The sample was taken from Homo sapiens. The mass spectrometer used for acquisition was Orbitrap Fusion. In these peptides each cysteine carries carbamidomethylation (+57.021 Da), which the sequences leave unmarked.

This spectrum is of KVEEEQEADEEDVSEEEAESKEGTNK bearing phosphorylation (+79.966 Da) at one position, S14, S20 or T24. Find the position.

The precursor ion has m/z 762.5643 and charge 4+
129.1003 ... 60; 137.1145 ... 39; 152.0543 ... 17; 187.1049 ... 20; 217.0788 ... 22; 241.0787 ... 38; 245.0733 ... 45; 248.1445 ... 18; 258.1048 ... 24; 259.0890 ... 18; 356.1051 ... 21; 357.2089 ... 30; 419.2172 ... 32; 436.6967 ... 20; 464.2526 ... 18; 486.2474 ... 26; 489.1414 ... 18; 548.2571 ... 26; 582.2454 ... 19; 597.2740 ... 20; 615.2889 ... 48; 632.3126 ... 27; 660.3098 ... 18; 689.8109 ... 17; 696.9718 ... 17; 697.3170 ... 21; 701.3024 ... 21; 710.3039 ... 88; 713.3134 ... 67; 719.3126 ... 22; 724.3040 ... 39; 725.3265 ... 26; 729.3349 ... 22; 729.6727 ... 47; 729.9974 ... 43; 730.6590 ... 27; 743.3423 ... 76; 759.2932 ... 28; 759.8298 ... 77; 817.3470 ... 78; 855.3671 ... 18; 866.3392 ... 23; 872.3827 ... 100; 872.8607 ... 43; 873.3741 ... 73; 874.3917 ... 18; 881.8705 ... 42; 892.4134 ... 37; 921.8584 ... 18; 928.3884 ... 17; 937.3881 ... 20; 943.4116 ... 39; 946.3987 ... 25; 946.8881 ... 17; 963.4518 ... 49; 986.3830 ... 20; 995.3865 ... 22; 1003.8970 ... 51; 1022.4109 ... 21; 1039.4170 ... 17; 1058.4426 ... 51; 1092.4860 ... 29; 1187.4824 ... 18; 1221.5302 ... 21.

The location is S14: KVEEEQEADEEDVS[Phospho]EEEAESKEGTNK. Looking at y8 at 892.4134, y9 at 963.4518 and y10 at 1092.4860, the match is with S14, not with S20. S14 fits y4 at 419.2172, y8 at 892.4134 and y9 at 963.4518; the alternative, T24, fails to.

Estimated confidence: secure
Explained peaks:
129.1003 → y1-18
217.0788 → internal ES
241.0787 → internal EE-18
245.0733 → internal DE
258.1048 → internal EQ
259.0890 → internal EE
357.2089 → b3
419.2172 → y4
436.6967 → b7^2
486.2474 → b4
489.1414 → internal DEED
548.2571 → y5
597.2740 → b5-18
615.2889 → b5
710.3039 → y13-98^2
725.3265 → b6-18
743.3423 → b6
759.2932 → y13^2
759.8298 → y14-98^2
817.3470 → y15-98^2
855.3671 → b7-17
866.3392 → y15^2
872.3827 → b7
873.3741 → b7 13C
874.3917 → y8-18
881.8705 → y16-98^2
892.4134 → y8
921.8584 → y16-18^2
943.4116 → b8
946.3987 → y17-98^2
946.8881 → y17-98^2 13C
963.4518 → y9
986.3830 → y17-18^2
995.3865 → y17^2
1003.8970 → y18-98^2
1039.4170 → y19-98^2
1058.4426 → b9
1092.4860 → y10
1187.4824 → b10
1221.5302 → y11